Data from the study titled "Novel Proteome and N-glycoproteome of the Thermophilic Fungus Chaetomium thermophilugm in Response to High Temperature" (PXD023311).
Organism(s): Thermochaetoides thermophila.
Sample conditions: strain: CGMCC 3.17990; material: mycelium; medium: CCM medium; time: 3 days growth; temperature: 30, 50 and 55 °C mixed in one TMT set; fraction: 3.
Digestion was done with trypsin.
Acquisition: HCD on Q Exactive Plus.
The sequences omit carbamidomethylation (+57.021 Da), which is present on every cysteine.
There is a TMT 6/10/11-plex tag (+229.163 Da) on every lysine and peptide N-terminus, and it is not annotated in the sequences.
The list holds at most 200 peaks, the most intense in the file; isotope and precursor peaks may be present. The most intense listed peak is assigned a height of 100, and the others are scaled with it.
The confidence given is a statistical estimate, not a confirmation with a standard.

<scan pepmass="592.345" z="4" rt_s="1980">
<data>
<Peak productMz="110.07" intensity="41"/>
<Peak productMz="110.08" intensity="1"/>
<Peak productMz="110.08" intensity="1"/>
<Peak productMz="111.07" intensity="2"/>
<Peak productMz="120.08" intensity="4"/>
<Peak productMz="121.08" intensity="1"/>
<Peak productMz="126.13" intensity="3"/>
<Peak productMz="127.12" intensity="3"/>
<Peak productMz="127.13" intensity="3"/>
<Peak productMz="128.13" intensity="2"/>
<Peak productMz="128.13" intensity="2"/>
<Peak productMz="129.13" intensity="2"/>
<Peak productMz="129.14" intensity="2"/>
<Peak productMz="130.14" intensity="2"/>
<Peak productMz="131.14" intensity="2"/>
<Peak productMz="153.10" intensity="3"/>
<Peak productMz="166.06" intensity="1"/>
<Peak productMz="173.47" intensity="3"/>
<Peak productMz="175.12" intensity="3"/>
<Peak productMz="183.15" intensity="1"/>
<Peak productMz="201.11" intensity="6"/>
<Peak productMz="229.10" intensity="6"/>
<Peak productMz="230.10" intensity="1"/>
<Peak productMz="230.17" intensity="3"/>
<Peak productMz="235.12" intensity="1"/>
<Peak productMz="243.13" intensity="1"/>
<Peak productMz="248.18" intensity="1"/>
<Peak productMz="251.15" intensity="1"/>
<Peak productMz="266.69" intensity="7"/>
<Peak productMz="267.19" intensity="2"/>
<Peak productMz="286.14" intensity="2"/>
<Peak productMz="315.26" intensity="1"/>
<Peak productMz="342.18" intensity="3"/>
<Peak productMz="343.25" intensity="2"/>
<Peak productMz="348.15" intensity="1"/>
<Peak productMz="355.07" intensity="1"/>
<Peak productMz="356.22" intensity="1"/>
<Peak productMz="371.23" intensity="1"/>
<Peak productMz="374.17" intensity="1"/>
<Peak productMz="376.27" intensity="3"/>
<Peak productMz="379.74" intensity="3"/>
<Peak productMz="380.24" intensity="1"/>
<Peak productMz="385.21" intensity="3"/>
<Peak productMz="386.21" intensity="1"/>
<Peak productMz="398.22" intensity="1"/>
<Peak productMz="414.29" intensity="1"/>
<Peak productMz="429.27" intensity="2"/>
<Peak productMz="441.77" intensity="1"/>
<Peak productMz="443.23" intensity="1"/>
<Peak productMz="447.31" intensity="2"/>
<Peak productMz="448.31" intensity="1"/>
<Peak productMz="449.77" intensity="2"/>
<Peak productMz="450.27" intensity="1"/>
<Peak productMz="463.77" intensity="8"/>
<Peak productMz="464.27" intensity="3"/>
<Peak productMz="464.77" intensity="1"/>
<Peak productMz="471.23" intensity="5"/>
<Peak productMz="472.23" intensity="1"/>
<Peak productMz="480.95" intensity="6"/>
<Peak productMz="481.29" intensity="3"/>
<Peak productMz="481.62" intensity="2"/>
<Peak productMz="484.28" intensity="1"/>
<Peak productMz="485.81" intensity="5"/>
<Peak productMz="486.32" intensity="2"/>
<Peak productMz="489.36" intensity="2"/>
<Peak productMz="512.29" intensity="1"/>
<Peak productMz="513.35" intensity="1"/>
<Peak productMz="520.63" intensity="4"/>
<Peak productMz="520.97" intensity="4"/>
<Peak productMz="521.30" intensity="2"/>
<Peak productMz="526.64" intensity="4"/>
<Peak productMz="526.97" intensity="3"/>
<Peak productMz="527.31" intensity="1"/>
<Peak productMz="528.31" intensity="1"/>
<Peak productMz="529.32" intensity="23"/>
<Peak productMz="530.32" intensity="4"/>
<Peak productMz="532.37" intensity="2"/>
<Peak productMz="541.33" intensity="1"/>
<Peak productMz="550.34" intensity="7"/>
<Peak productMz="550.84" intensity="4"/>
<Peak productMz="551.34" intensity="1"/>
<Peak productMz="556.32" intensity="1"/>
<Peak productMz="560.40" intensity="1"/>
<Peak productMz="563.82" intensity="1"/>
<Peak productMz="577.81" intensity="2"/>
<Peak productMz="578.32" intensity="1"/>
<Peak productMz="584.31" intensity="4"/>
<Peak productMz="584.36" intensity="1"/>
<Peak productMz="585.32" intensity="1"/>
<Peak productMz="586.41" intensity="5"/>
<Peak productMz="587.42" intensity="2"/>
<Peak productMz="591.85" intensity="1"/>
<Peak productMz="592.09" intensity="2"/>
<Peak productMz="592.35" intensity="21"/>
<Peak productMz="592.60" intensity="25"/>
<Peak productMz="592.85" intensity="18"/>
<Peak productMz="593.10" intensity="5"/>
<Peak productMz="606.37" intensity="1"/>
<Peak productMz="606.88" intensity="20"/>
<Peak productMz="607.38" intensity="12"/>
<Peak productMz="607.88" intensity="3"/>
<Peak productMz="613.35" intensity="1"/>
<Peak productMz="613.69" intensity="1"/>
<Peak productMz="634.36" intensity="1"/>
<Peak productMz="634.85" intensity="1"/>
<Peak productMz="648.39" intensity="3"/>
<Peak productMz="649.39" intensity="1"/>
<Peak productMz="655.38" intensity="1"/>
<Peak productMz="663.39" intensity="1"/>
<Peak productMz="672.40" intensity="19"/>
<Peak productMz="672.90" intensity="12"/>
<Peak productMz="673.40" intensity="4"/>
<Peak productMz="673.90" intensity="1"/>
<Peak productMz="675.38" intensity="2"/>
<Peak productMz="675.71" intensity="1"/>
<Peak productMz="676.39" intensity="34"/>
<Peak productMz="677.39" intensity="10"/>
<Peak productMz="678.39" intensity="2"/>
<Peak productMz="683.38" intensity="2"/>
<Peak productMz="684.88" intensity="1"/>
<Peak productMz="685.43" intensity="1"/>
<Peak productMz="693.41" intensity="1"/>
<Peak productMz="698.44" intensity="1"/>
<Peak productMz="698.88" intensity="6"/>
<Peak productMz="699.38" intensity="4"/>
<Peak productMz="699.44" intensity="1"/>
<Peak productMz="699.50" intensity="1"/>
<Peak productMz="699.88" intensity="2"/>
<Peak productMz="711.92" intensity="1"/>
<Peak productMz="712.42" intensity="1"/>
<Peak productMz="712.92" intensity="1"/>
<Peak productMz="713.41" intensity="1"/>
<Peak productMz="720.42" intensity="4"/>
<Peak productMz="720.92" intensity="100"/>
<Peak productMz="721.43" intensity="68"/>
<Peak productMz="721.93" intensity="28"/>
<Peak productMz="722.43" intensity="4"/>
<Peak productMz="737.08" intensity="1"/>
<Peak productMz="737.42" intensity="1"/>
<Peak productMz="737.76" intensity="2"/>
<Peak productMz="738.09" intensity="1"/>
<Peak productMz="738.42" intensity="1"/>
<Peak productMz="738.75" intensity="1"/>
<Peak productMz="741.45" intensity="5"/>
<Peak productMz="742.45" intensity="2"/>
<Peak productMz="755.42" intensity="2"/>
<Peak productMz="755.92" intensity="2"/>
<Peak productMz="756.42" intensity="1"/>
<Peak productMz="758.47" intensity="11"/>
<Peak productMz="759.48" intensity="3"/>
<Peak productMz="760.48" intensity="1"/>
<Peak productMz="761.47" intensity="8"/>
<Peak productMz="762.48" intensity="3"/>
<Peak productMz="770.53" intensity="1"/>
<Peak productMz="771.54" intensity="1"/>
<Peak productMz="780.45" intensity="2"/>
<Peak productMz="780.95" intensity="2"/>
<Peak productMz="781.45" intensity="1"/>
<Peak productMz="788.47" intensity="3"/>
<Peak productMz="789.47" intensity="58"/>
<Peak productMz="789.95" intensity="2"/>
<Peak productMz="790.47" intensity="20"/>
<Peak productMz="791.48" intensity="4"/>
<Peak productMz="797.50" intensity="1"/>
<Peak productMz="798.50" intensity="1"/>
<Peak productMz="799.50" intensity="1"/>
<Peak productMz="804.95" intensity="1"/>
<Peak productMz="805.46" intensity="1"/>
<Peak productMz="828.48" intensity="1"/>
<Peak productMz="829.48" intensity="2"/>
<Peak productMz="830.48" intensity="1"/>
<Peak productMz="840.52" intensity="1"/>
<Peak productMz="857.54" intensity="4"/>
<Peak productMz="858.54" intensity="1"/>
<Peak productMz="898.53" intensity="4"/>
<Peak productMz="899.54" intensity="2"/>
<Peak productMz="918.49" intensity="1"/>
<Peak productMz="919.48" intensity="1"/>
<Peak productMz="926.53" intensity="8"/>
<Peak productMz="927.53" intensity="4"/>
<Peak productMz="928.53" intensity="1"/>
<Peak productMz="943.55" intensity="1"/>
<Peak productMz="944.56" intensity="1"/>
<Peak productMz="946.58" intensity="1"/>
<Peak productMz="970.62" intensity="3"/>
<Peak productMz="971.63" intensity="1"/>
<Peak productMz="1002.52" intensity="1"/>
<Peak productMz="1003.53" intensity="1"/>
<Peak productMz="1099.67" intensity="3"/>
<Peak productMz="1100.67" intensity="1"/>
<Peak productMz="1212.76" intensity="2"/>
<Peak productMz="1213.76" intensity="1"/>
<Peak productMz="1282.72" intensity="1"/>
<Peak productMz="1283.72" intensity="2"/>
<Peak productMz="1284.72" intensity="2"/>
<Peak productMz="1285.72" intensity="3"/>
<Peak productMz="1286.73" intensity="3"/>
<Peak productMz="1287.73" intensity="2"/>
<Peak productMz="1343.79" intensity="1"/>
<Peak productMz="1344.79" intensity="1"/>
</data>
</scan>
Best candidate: IADFLHPMLELVPEKR, probability 0.99
Mods: only the fixed ones
Molecular formula: C104[13C]8H182N24[15N]2O27S
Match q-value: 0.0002
From protein: non-specific serine/threonine protein kinase (CTHT_0004130, G0RZT6)
Organism: Chaetomium thermophilum
Residues the ladder does not order: P13-E14
Annotation:
immonium H: 110.07
immonium H M+1: 111.07
immonium F: 120.08
immonium F M+1: 121.08
tag reporter: 126.13
tag reporter: 127.12
tag reporter: 127.13
tag reporter: 128.13
tag reporter: 128.13
tag reporter: 129.13
tag reporter: 129.14
tag reporter: 130.14
tag reporter: 131.14
y1: 175.12
internal PM-CO: 201.11
internal PM: 229.10
internal PM M+1: 230.10
whole tag: 230.17
internal HP: 235.12
internal LE: 243.13
internal LH: 251.15
y2^2: 266.69
y2^2 M+1: 267.19
a1: 315.26
internal PML: 342.18
b1: 343.25
internal LEL: 356.22
y4-NH3^2: 371.23
internal MLE: 374.17
y4^2: 379.74
y4^2 M+1: 380.24
internal FLH: 398.22
b2: 414.29
y5^2: 429.27
b6^2: 463.77
b6^2 M+1: 464.27
b6^2 M+2: 464.77
internal PMLE: 471.23
internal PMLE M+1: 472.23
y10^3: 480.95
y10^3 M+1: 481.29
y10^3 M+2: 481.62
y6^2: 485.81
y6^2 M+1: 486.32
b7^2: 512.29
y11^3: 526.64
y11^3 M+1: 526.97
y11^3 M+2: 527.31
b3: 529.32
b3 M+1: 530.32
y2: 532.37
y7-H2O^2: 541.33
y7^2: 550.34
y7^2 M+1: 550.84
y7^2 M+2: 551.34
b8^2: 577.81
b8^2 M+1: 578.32
internal PMLEL: 584.31
internal PEK: 584.36
internal PMLEL M+1: 585.32
prec^4: 592.35
prec^4 M+1: 592.60
prec^4 M+2: 592.85
prec^4 M+3: 593.10
y8^2: 606.88
y8^2 M+1: 607.38
y8^2 M+2: 607.88
y13^3: 613.35
y13^3 M+1: 613.69
b9^2: 634.36
b9^2 M+1: 634.85
a4: 648.39
a4 M+1: 649.39
y9-H2O^2: 663.39
y9^2: 672.40
y9^2 M+1: 672.90
y9^2 M+2: 673.40
y9^2 M+3: 673.90
y15^3: 675.38
b4: 676.39
b4 M+1: 677.39
b4 M+2: 678.39
internal PMLELV: 683.38
b10^2: 698.88
b10^2 M+1: 699.38
b10^2 M+2: 699.88
y10-H2O^2: 711.92
y10-H2O^2 M+1: 712.42
y10-H2O^2 M+2: 712.92
y10-H2O^2 M+3: 713.41
y10^2: 720.92
y10^2 M+1: 721.43
y10^2 M+2: 721.93
y10^2 M+3: 722.43
y4-NH3: 741.45
y4-NH3 M+1: 742.45
b11^2: 755.42
b11^2 M+1: 755.92
b11^2 M+2: 756.42
y4: 758.47
y4 M+1: 759.48
y4 M+2: 760.48
a5: 761.47
a5 M+1: 762.48
y11-H2O^2: 780.45
y11-H2O^2 M+1: 780.95
y11-H2O^2 M+2: 781.45
b5: 789.47
b5 M+1: 790.47
b5 M+2: 791.48
b12^2: 804.95
y5-NH3: 840.52
y5: 857.54
y5 M+1: 858.54
a6: 898.53
a6 M+1: 899.54
b6: 926.53
b6 M+1: 927.53
b6 M+2: 928.53
y6: 970.62
y6 M+1: 971.63
y7: 1099.67
y7 M+1: 1100.67
y8: 1212.76
y8 M+1: 1213.76
y9: 1343.79
y9 M+1: 1344.79